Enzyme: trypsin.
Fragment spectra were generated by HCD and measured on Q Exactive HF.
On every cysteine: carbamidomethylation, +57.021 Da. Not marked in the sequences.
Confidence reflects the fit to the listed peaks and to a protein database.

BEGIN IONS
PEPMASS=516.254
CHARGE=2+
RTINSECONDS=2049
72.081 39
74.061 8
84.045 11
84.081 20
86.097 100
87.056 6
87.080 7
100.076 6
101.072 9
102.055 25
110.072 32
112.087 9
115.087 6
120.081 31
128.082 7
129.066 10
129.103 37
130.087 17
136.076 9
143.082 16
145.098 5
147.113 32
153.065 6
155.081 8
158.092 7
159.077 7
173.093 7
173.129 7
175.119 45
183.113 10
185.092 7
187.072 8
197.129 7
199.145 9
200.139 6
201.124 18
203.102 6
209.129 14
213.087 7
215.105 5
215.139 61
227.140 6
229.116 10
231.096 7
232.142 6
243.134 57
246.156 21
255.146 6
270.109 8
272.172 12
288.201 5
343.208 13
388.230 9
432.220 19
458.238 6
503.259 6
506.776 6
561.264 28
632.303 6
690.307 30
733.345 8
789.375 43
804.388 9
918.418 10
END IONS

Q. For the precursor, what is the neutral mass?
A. Computed: 1030.493 Da. Method: (m/z − 1.00728) × 2.

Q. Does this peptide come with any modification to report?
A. No, there is none to report.

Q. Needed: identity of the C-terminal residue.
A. R (arginine).

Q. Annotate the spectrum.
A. 175.119 (y1 +R) | 246.156 (y2 +A) | 432.220 (y4 +GE) | 561.264 (y5 +E) | 690.307 (y6 +E) | 789.375 (y7 +V) | 918.418 (y8 +E) | 243.134 (b2 +LE) | 158.092 (y1-NH3) | 215.139 (a2) | 159.077 (internal-EG-CO) | 187.072 (internal-EG) | 72.081 (immonium V) | 84.045 (immonium E-H2O) | 86.097 (immonium L/I) | 102.055 (immonium E) | 112.087 (immonium R-NH3)

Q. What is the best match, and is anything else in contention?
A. LEVEEGEAR
Chance of being right: 0.99

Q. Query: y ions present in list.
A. y1, y2, y4, y5, y6, y7 and y8.